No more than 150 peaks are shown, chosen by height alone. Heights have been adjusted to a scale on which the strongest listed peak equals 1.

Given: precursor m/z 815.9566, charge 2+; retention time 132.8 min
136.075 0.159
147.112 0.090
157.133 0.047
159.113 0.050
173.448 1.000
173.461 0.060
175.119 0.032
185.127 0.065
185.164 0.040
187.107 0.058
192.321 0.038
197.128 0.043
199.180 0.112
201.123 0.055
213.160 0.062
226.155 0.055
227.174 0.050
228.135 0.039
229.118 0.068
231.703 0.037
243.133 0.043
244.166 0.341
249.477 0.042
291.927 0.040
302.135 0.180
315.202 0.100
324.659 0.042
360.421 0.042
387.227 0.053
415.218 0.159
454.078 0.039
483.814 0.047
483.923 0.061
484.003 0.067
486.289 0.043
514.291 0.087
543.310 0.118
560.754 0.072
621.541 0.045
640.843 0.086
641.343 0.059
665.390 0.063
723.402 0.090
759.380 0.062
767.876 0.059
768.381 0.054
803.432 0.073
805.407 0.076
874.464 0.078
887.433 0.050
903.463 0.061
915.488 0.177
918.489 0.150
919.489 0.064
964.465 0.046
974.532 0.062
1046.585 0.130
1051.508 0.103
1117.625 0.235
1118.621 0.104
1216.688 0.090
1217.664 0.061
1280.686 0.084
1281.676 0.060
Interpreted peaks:
- y1, 147.11
- a2, 159.11
- b2, 187.11
- y2-H2O, 226.16
- y2, 244.17
- b3, 302.14
- y3, 315.20
- b4, 415.22
- a5, 486.29
- b5, 514.29
- y5, 543.31
- y12++, 665.39
- y7, 805.41
- y8, 918.49
- y8 M+1, 919.49
- y9, 1046.59
- y10, 1117.63
- y10 M+1, 1118.62
- y11, 1216.69
Putative peptide: SVDLVAKLFDEVAPK
ID confidence: secure, 99%
Molecular formula: C75H123N17O23; Matched intensity: 37%; Backbone bonds with an ion: 11 of 14; Residues the ladder does not order: S1-V2, F9-D10, E11-V12

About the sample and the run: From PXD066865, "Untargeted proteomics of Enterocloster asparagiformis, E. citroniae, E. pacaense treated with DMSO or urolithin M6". Experimental condition: material: cell lysate; treatment: vehicle (DMSO); time: 4 h. Protease for the digest: trypsin. Note that the instrument was Orbitrap Fusion.